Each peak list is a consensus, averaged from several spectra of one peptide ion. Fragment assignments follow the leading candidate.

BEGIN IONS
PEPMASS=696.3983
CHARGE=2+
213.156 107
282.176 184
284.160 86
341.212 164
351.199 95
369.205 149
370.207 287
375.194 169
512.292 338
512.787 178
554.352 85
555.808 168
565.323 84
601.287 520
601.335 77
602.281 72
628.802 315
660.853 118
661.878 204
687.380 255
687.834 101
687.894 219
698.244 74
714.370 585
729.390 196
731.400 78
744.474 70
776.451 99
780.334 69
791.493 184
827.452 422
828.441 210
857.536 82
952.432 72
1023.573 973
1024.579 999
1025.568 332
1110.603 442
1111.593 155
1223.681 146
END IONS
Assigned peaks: 375.194 -> y(3)+ +AER | 601.287 -> y(5)+ +PE | 714.370 -> y(6)+ +L | 827.452 -> y(7)+ +I | 1023.573 -> y(9)+ +PV | 512.292 -> y(9)++ | 1110.603 -> y(10)+ +S | 555.808 -> y(10)++ | 1223.681 -> y(11)+ +L | 282.176 -> b(3)+ +APL | 369.205 -> b(4)+ +S | 565.323 -> b(6)+ +PV | 791.493 -> b(8)+ +IL | 351.199 -> b(4)-H2O+ | 341.212 -> a(4)+ | 687.380 -> precursor-H2O++ | 213.156 -> internal VI | 284.160 -> internal SPV | 512.787 -> y(9)++ isotope | 602.281 -> y(5)+ isotope | 1024.579 -> y(9)+ isotope | 1025.568 -> y(9)+ 2nd isotope | 1111.593 -> y(10)+ isotope
Leading candidate: APLSPVILPEAER
Estimated probability: 0.99
Other contenders: n/a
Modifications: none
Elemental formula: C63H106N16O19

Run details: Biological source: Zea mays. Precursor fragmentation: CID.